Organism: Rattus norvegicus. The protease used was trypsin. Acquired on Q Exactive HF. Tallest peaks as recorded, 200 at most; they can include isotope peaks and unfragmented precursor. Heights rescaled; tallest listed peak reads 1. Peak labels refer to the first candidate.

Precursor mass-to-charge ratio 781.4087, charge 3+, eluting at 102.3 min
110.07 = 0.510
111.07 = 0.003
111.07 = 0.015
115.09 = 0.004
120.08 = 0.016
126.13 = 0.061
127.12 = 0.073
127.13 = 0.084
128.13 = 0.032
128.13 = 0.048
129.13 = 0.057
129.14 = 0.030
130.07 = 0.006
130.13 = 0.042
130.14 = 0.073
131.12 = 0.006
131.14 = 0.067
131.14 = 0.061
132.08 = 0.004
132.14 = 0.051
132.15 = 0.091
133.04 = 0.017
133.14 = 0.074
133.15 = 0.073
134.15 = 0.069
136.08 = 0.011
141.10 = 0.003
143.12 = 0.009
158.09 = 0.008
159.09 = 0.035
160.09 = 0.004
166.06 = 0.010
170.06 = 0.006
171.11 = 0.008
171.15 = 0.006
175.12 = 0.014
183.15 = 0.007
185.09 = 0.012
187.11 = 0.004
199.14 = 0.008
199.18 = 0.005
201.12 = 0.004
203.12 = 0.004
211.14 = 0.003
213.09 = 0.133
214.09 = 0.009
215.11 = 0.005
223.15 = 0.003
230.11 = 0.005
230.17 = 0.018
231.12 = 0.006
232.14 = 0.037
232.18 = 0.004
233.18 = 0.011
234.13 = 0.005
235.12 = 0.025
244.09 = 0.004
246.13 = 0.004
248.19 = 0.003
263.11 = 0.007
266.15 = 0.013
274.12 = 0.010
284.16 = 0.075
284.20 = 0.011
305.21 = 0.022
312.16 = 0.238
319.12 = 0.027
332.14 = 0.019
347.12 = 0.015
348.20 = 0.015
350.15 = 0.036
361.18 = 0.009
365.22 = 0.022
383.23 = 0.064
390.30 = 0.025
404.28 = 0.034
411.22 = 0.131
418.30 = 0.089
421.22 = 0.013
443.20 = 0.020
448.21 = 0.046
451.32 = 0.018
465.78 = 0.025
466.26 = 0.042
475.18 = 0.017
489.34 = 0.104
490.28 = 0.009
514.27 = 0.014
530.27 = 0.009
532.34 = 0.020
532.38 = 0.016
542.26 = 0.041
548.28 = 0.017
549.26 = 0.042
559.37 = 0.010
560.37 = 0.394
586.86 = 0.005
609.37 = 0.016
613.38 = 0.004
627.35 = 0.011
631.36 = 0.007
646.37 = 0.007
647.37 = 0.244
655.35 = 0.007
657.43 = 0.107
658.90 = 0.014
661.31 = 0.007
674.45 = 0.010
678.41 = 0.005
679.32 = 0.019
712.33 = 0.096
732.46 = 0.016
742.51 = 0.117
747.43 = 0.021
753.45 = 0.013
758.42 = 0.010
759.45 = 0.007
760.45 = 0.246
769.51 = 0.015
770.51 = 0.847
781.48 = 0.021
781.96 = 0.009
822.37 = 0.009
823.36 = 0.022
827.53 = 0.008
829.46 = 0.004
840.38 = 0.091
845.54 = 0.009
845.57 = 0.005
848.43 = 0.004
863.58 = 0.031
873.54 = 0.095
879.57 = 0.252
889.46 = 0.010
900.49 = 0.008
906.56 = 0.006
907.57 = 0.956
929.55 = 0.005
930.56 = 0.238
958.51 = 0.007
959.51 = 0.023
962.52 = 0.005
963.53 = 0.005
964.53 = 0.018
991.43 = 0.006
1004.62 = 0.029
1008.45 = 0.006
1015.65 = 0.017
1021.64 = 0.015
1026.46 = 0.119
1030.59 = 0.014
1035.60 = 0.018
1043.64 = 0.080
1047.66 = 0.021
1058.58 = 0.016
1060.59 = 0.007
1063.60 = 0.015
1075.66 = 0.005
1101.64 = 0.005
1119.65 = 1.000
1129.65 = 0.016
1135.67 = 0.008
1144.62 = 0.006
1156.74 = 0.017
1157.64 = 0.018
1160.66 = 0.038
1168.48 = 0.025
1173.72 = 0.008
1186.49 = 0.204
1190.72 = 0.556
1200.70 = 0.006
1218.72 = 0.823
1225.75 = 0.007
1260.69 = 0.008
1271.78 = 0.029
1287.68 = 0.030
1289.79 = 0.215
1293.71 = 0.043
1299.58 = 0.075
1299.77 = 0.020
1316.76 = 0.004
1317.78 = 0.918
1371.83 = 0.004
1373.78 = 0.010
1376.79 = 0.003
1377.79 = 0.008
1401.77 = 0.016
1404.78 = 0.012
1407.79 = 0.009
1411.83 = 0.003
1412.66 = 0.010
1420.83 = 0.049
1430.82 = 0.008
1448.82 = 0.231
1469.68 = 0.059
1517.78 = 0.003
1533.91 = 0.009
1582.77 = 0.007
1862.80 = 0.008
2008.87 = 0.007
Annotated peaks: 126.13 [tag reporter], 127.12 [tag reporter], 127.13 [tag reporter], 128.13 [tag reporter], 128.13 [tag reporter], 129.13 [tag reporter], 129.14 [tag reporter], 130.13 [tag reporter], 130.14 [tag reporter], 131.14 [tag reporter], 131.14 [tag reporter], 132.14 [tag reporter], 132.15 [tag reporter], 133.04 [imm. C(cam)], 133.14 [tag reporter], 133.15 [tag reporter], 134.15 [tag reporter], 136.08 [imm. Y], 158.09 [y1-NH3], 159.09 [imm. W], 160.09 [imm. W isotope], 175.12 [y1], 215.11 [y2-NH3], 232.14 [y2], 305.21 [whole tag], 361.18 [y3], 404.28 [b1], 448.21 [y4], 532.34 [b2], 549.26 [y5], 647.37 [b3], 712.33 [y6], 732.46 [a4], 760.45 [b4], 822.37 [y7-H2O], 823.36 [y7-NH3], 840.38 [y7], 845.54 [a5], 848.43 [y14++], 873.54 [b5], 930.56 [b6], 1008.45 [y8-H2O], 1015.65 [a7], 1026.46 [y8], 1043.64 [b7], 1168.48 [y9-H2O], 1186.49 [y9], 1299.58 [y10], 1316.76 [b9], 1412.66 [y11], 1469.68 [y12], 1582.77 [y13]
Plausible peptides:
- (+304.21)-VQDLIGLIC(+57.02)WQYTSEGR: firm
Modified residues: a TMTpro tag on the N-terminus and carbamidomethylation on C9 | Precursor error: -0.8 ppm | Share of listed intensity explained: 24% | Bond coverage: 16 of 16 | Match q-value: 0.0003 | Measured neutral mass: 2341.204 Da | Order not fixed by the main ion series: none